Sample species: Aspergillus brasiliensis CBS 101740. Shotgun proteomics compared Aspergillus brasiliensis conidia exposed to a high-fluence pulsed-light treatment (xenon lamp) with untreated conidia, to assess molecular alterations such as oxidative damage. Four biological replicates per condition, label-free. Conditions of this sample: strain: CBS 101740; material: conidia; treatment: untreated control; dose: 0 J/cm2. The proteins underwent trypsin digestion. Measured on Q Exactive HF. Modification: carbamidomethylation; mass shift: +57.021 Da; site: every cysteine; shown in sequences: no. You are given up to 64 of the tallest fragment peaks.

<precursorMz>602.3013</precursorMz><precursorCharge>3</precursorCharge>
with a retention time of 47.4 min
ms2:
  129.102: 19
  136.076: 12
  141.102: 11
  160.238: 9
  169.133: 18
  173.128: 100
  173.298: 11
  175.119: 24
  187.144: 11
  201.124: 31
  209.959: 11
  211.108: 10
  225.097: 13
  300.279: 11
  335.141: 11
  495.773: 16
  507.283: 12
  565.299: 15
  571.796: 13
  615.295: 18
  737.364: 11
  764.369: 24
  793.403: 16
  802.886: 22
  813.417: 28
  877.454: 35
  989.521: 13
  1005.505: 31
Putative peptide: SIMMLSHQLSTQCIR, probability 0.99
Chemical formula: C74H129N23O23S3; Error: +1.5 ppm; Explained intensity: 58%; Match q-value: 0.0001; From protein: Nephrocystin 3-like N-terminal domain-containing protein (ASPBRDRAFT_162737, A0A1L9U5M6); Residues: 1101-1115; Taxon: Aspergillus brasiliensis; Neutral mass: 1803.882 Da
What each peak is:
* 173.13 = a2
* 175.12 = y1
* 201.12 = b2
* 225.10 = internal-SH
* 571.80 = y9^2+
* 615.30 = b11^2+
* 737.36 = y12^2+
* 764.37 = y6
* 802.89 = y13^2+
* 877.45 = y7
* 1005.51 = y8